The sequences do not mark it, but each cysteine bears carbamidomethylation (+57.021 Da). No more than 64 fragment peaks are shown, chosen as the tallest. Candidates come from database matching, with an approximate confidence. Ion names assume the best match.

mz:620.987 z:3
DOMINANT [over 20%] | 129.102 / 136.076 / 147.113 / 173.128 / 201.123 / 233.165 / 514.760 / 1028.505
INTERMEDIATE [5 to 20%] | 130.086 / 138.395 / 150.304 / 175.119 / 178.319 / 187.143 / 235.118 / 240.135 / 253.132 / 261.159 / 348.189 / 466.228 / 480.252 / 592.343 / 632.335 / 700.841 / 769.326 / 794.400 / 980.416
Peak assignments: 147.113 is y1+ +K, 592.343 is y5+, 794.400 is y7+ +SD, 466.228 is y8++ +H, 1028.505 is y9+ +P, 514.760 is y9++, 700.841 is y13++, 201.123 is b2+ +SI, 348.189 is b3+ +F, 129.102 is y1-H2O+, 130.086 is y1-NH3+, 173.128 is a2+, 233.165 is IF-CO internal, 235.118 is PH internal, 261.159 is IF internal
Rank 1: SIFLGTVDPHSDFANLK (99%)
PTMs: none | Chemical formula: C85H129N21O26 | Share of listed intensity explained: 75% | Backbone bonds with an ion: 8 of 16 | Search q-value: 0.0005 | Species: Aspergillus brasiliensis | Neutral mass: 1859.939 Da | Order not shown by the fragments: S1-I2, G5-D8, S11-D12, F13-L16

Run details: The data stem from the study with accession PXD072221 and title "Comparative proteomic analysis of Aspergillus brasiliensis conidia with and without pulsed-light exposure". The sample is from Aspergillus brasiliensis CBS 101740. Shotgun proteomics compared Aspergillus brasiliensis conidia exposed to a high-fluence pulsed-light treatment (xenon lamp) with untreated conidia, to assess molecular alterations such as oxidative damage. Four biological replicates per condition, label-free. The sample: strain: CBS 101740; material: conidia; treatment: untreated control; dose: 0 J/cm2. The peptides come from proteins digested with trypsin. The instrument in this experiment was Q Exactive HF.